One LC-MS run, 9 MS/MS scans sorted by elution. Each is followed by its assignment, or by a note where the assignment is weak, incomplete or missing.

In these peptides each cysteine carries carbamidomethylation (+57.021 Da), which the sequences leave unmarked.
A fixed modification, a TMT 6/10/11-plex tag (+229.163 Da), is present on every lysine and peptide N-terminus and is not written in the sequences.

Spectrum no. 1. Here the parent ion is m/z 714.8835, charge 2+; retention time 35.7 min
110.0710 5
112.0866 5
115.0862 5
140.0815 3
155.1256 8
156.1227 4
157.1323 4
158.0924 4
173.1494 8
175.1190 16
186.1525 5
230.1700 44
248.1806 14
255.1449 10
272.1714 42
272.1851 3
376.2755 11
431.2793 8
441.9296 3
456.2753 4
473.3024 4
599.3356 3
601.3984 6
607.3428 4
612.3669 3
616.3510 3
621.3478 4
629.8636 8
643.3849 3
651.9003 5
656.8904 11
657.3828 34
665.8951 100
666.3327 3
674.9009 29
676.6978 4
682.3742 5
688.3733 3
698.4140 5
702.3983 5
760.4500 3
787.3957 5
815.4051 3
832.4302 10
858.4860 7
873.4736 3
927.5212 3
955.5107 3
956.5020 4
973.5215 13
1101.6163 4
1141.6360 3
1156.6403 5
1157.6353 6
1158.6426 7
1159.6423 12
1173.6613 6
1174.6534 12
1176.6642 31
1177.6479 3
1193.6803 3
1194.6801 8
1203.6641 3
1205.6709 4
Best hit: GELQCRSPPR [fair, 65%]
Annotated peaks:
175.12: y1
272.17: y2
612.37: y5
657.38: b4
973.52: b6
158.09: y1-NH3
255.14: y2-NH3
955.51: b6-H2O
956.50: b6-NH3
112.09: R-NH3 immonium
230.17: cleaved tag

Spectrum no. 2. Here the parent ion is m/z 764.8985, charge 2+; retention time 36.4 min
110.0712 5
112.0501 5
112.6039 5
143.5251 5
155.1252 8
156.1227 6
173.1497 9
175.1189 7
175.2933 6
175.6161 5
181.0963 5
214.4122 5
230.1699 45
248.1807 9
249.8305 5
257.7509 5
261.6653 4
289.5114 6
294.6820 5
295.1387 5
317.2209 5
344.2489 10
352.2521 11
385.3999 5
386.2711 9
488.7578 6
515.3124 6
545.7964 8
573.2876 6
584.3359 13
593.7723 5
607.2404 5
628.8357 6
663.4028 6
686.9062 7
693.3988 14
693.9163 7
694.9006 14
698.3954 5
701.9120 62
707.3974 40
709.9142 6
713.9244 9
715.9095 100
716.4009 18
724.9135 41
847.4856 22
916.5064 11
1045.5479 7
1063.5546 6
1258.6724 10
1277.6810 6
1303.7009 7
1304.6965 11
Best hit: unknown

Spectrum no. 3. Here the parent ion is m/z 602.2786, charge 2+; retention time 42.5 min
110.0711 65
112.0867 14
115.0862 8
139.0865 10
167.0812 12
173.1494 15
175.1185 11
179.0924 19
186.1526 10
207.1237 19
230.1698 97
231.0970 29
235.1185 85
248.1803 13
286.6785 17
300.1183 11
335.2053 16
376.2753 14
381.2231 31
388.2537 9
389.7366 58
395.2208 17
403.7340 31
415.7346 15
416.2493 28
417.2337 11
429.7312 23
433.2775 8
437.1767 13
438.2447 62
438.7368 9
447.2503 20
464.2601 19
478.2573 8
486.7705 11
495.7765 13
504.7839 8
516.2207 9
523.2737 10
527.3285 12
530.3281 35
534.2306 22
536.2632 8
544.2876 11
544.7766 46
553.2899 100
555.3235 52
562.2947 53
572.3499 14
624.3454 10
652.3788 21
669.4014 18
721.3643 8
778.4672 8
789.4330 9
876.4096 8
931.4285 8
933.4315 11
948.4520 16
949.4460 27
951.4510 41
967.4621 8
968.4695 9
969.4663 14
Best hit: unknown

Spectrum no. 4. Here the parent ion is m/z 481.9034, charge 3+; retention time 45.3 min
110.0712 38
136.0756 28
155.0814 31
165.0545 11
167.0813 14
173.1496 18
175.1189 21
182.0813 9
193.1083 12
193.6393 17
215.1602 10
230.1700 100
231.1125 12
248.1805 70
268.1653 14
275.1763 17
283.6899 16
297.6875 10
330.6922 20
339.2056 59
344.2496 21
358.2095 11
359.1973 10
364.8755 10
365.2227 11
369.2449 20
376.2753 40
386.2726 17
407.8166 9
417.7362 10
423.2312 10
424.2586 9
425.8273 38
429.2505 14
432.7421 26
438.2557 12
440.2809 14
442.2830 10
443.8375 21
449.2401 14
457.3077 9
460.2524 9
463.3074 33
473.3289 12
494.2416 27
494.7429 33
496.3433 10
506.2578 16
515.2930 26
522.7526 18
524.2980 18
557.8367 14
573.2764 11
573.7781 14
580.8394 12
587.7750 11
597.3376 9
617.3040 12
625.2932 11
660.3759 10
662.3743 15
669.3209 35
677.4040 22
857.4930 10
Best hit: none found

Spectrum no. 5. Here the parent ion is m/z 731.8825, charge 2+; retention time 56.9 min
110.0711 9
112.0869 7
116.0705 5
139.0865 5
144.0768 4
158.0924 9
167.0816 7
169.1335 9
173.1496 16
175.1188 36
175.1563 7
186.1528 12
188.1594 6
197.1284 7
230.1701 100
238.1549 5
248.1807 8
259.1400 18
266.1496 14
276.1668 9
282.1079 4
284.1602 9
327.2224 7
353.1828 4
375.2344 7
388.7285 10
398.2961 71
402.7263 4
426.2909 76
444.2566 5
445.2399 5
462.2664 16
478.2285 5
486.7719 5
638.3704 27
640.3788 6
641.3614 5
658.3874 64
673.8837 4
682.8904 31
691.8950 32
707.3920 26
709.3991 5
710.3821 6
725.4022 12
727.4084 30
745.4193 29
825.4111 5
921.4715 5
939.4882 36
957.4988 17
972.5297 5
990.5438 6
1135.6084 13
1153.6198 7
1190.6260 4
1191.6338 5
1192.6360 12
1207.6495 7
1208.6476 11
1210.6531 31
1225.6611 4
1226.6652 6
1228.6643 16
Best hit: no confident match

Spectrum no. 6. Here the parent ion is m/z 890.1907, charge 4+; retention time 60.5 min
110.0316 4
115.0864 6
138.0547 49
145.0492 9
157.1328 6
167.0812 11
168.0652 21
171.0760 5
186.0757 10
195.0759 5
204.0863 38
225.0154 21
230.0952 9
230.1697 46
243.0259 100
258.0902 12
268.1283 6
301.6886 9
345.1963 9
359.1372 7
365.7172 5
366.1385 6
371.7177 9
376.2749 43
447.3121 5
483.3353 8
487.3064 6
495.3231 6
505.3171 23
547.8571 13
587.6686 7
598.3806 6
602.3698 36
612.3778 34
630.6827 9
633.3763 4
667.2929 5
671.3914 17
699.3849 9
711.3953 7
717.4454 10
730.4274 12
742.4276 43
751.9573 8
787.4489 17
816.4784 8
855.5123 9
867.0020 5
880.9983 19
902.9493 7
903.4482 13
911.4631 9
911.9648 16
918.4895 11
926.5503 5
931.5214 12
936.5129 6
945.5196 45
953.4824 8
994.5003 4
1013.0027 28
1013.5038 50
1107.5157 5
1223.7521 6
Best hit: DGLRAVMECRNVT(+79.97)HLLQQELT(+79.97)EAQK [tentative, 60%]
Annotated peaks:
671.39: b4
742.43: b5
371.72: b5^2

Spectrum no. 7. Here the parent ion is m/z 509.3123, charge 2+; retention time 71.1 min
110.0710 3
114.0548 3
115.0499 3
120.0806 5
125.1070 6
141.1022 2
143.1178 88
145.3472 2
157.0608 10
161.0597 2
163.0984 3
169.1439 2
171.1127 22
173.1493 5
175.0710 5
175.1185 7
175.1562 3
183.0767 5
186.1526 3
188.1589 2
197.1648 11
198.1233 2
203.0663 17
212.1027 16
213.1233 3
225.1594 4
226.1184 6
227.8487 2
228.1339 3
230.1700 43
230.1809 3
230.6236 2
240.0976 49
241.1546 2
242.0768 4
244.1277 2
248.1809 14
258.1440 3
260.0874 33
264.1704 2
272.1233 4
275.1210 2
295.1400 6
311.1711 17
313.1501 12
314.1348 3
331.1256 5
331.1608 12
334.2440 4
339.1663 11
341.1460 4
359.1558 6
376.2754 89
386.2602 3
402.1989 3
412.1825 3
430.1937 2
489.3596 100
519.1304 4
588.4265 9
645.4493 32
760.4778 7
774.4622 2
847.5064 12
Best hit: none found

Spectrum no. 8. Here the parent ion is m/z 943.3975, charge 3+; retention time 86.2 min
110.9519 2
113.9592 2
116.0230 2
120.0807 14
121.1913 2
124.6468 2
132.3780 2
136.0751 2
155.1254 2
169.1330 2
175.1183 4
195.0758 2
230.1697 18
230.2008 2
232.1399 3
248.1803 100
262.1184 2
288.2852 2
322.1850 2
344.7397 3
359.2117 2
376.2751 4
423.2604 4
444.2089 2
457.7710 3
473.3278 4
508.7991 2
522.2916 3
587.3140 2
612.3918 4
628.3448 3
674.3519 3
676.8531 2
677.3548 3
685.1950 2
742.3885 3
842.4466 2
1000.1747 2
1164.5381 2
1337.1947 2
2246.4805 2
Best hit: no peptide assigned

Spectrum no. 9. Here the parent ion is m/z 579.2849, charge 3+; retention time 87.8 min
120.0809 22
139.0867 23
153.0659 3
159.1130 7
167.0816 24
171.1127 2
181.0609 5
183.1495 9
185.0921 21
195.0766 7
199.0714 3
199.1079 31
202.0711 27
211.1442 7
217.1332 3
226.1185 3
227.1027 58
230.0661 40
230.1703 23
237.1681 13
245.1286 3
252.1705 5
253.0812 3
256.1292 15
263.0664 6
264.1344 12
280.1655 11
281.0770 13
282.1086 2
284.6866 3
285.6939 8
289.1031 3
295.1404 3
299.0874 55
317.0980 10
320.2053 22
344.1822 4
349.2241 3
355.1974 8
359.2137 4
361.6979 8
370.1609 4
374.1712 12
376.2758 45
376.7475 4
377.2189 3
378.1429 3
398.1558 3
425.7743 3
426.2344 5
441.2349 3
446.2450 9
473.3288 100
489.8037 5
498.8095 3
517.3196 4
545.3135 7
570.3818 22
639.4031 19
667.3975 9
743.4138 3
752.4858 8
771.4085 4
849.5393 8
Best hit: no reliable match

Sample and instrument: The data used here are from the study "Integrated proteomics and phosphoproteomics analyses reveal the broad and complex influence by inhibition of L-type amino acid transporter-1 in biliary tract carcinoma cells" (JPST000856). Species: Homo sapiens. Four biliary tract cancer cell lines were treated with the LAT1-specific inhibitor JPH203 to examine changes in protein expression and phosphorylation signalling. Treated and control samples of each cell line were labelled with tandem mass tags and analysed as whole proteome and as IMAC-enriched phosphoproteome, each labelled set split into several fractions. Conditions of this sample: strain: HuCCT1; material: biliary tract cancer cells; extract: IMAC phosphopeptide enrichment. The peptides come from proteins digested with trypsin. What were the spectra measured on? Q Exactive.